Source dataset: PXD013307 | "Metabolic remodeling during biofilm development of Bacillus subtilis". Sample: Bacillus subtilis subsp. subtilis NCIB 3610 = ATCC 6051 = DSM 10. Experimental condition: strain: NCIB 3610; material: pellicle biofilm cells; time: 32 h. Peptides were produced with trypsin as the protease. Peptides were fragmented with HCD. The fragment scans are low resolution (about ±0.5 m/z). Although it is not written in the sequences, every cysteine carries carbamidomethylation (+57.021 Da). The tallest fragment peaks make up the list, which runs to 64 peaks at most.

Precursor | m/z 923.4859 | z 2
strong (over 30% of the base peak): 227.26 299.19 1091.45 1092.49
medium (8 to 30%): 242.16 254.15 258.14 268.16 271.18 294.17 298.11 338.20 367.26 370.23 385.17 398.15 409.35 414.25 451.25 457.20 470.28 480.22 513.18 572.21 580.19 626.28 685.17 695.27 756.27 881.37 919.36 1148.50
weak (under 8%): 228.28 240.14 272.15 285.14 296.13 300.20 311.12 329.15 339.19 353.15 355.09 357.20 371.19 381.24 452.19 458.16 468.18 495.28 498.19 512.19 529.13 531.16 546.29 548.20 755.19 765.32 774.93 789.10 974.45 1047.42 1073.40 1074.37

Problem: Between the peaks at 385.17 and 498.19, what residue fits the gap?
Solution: The distance between the peaks is 113.02, which fits the residue mass of leucine or isoleucine (L/I), 113.08.

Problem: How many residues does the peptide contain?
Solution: 16 residues.

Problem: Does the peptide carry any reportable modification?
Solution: Modifications to report: none.

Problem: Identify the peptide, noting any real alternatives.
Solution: LLASLQEPIGEDELYR
ID confidence: 0.99

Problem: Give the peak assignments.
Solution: 1091.45 (y9), 1092.49 (y9+i), 227.26 (b2), 881.37 (y7), 367.26 (b4-18), 580.19 (y4), 385.17 (b4), 298.11 (b3), 626.28 (b6), 480.22 (b5-18), 338.20 (y2), 695.27 (y5), 451.25 (y3), 470.28 (a5), 357.20 (a4), 774.93 (y13^2), 1073.40 (y9-18), 546.29 (y9^2), 498.19 (b5)

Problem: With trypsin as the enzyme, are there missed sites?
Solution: It has none.

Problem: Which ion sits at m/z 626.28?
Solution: m/z 626.28 is labelled b6, which refers to the first 6 residues (LLASLQ), charge 1+.

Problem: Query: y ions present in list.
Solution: y2, y3, y4, y5, y7, y9 and y13.